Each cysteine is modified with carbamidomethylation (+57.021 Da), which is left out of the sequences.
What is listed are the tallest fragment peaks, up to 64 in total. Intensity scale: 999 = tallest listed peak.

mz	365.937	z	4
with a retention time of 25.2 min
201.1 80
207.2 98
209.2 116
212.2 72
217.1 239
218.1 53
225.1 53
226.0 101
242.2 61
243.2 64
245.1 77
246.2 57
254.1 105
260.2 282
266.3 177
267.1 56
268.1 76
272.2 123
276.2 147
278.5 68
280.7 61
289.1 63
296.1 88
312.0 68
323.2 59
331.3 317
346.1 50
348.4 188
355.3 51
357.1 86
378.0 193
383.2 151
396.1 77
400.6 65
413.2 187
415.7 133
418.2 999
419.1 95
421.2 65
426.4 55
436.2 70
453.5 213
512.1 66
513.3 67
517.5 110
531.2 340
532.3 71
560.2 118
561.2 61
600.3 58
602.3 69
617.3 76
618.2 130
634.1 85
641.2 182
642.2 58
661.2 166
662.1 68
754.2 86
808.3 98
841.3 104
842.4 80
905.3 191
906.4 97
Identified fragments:
* 207.2 = y3(2+)
* 217.1 = b2
* 276.2 = y2
* 296.1 = b3-H2O
* 331.3 = y5(2+)
* 413.2 = y3
* 415.7 = y10(3+)
* 453.5 = y7(2+)
* 517.5 = y8(2+)
* 560.2 = y4
* 661.2 = y5
* 662.1 = y5+i
* 808.3 = y6
* 905.3 = y7
* 906.4 = y7+i
Call: TDPNKPFTFHTR (confidence 0.99)
Calculated mass: 1459.7208 Da
Cleavages seen: 8 of 11
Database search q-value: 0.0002
Organism: Bacillus subtilis
Observed mass: 1459.719 Da
Residues the ladder does not order: T1-D2, P3-N4, T11-R12

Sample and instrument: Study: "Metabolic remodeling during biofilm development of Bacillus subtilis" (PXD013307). The sample was taken from Bacillus subtilis subsp. subtilis NCIB 3610 = ATCC 6051 = DSM 10. Recorded for this sample: strain: NCIB 3610; material: pellicle biofilm cells; time: 28 h. Digestion enzyme: trypsin. Precursor fragmentation: HCD. Fragments were measured at unit resolution, so match them within 0.5 m/z.